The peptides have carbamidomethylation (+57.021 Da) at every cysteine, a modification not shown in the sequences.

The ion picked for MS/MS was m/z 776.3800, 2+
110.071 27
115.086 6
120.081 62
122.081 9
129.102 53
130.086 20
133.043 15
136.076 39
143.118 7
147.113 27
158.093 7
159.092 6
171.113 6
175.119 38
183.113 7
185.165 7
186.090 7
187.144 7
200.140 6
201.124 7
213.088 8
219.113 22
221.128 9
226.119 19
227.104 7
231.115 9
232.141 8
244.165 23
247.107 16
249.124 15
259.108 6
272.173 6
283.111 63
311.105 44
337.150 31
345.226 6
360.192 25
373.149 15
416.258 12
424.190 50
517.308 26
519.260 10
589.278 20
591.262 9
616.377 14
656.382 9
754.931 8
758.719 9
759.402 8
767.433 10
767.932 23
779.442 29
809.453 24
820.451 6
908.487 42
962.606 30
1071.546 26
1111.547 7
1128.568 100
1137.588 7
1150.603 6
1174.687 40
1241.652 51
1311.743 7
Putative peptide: not identified
Measured neutral mass: 1550.745 Da

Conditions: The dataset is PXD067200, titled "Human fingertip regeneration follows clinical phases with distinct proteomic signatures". Source species: Homo sapiens. Recorded for this sample: material: wound fluid; clinical group: fingertip amputation wound; treatment: silicone finger cap. The digesting enzyme was trypsin. Mass spectrometer: Q Exactive HF.